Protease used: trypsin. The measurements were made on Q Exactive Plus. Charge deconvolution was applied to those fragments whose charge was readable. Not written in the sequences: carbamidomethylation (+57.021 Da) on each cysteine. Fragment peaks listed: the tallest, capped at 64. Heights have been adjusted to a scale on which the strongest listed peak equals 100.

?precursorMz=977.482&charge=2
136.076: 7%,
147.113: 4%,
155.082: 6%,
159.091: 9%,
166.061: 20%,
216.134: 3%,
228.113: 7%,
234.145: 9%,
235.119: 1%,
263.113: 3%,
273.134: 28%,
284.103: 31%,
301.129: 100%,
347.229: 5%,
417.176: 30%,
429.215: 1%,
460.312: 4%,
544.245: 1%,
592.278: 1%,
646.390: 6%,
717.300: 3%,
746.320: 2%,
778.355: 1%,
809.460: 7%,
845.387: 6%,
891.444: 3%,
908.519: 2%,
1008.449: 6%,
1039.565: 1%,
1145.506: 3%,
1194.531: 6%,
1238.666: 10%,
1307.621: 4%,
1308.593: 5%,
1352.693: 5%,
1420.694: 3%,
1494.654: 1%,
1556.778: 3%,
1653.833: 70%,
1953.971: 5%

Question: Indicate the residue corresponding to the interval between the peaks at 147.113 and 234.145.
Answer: Peak-to-peak difference 87.032; matches serine (S), residue mass 87.032.

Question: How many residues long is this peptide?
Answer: 16 amino acid residues.

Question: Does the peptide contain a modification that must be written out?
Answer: Modifications to report: none.

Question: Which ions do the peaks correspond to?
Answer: 301.129 b2; 1653.833 y14; 417.176 PGFD internal; 273.134 a2; 234.145 y2; 159.091 imm. W; 136.076 imm. Y; 809.460 y6; 155.082 PG internal; 646.390 y5; 347.229 y3; 1352.693 y11; 147.113 y1; 460.312 y4; 717.300 b6; 1556.778 y13; 1145.506 b10; 216.134 y2-H2O; 908.519 y7; 1494.654 b12; 778.355 PTMVYW internal; 1039.565 y8; 235.119 HP internal; 429.215 PTMV internal; 592.278 PTMVY internal

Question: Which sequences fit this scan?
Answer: {"YHPGFDPTMVYWLLSK": 0.99}

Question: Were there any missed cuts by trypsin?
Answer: Zero.

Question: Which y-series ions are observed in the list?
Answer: y1, y2, y3, y4, y5, y6, y7, y8, y11, y13 and y14.

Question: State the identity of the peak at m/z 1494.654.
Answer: It is b12 at m/z 1494.654: the first 12 residues (YHPGFDPTMVYW), charge 1+.

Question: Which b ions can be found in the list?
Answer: b2, b6, b10 and b12.